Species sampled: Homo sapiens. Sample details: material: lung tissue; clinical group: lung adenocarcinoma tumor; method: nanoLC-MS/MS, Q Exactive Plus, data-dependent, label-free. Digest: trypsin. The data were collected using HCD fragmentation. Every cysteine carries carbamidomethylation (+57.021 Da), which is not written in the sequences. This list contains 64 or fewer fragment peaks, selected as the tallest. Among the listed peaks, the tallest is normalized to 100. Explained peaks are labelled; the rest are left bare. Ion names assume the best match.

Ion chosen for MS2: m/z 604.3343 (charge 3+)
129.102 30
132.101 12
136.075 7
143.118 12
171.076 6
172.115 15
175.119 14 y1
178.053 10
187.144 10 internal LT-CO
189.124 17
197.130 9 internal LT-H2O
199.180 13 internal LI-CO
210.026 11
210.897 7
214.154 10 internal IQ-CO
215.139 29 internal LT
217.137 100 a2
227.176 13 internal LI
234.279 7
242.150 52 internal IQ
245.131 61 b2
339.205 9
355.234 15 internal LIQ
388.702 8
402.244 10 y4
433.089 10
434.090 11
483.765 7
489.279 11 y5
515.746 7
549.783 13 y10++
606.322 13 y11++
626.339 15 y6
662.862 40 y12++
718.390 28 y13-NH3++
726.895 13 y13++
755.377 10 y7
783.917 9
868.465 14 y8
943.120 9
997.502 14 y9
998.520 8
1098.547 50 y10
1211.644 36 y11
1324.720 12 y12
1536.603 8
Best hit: MLIQILTELEHSGIGR as its M+1 isotope
P(correct): 90%
Could also be: none close
Elemental formula: C79H136N22O24S; Matched intensity: 73%; Protein's organism: Homo sapiens; Precursor neutral mass: 1809.981 Da (M+1 peak); Residues whose order the peaks leave open: M1-L2, G13-G15